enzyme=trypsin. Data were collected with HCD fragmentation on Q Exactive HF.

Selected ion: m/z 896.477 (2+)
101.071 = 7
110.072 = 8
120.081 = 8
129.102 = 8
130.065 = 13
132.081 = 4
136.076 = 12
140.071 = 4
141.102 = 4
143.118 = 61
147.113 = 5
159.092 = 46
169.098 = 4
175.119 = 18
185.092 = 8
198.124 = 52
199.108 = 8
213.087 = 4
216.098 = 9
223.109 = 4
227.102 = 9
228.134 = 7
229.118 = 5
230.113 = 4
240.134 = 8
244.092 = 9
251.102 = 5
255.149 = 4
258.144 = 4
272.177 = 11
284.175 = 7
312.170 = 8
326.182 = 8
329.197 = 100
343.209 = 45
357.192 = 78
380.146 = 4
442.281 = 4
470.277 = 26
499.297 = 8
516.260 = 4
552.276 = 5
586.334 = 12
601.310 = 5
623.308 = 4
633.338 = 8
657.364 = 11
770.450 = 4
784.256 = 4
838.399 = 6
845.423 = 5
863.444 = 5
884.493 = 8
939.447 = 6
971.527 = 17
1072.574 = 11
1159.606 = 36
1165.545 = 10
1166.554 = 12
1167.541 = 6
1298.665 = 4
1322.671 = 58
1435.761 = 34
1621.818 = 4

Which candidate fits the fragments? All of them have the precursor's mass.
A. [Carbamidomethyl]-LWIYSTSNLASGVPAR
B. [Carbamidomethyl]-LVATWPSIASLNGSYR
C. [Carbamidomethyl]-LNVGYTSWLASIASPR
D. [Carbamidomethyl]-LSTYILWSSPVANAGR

A, [Carbamidomethyl]-LWIYSTSNLASGVPAR. Match counts for b and y ions: 17 for A, 2 for B, 3 for C and 3 for D.

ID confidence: probable
Ion assignments: y1 (175.119) | y3 (343.209) | y4 (442.281) | y5 (499.297) | y6 (586.334) | y7 (657.364) | y8 (770.450) | y9 (884.493) | y10 (971.527) | y11 (1072.574) | y12 (1159.606) | y13 (1322.671) | y14 (1435.761) | y15 (1621.818) | b2 (357.192) | b3 (470.277) | b4 (633.338) | y3-NH3 (326.182) | a1 (143.118) | a2 (329.197) | int PA-CO (141.102) | int PA (169.098) | int ASG (216.098) | int YS-CO (223.109) | int NL (228.134) | int YS (251.102) | Y immonium (136.076) | W immonium (159.092)